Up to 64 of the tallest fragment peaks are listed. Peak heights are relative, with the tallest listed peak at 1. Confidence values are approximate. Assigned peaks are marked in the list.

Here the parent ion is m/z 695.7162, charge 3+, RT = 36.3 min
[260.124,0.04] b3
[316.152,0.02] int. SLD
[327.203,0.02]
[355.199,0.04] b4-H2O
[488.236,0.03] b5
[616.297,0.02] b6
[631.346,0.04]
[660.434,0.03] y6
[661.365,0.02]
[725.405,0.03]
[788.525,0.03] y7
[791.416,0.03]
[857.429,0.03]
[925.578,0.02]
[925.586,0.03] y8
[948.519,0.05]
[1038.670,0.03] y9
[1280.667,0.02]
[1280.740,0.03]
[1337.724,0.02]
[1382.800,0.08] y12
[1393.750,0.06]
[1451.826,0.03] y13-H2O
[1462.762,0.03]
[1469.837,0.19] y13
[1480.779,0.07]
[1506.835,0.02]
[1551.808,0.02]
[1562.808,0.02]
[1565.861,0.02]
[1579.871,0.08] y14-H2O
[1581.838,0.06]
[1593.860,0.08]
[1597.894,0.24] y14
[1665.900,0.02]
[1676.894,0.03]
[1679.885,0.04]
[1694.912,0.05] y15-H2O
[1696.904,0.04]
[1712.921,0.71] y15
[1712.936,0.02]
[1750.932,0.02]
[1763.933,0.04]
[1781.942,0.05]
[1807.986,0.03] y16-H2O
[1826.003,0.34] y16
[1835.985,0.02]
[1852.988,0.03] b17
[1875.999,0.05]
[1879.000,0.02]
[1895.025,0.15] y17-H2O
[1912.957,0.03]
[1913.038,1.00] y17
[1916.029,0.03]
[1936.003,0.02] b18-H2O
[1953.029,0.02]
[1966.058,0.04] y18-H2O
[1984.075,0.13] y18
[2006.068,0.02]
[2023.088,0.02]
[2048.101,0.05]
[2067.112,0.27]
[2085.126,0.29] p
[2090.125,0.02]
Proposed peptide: TASLDQSTQDLHKKVISTL (prob. 99%)
Mods: none
Precursor error: +7.4 ppm
Intensity explained: 71%
Bonds covered: 12 of 18
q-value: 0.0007
Precursor neutral mass: 2084.127 Da
Peptide ends: one end was not made by the enzyme

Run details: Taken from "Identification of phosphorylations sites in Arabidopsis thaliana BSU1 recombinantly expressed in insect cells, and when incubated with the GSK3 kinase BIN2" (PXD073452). The sample is from Arabidopsis thaliana. Protease for the digest: chymotrypsin.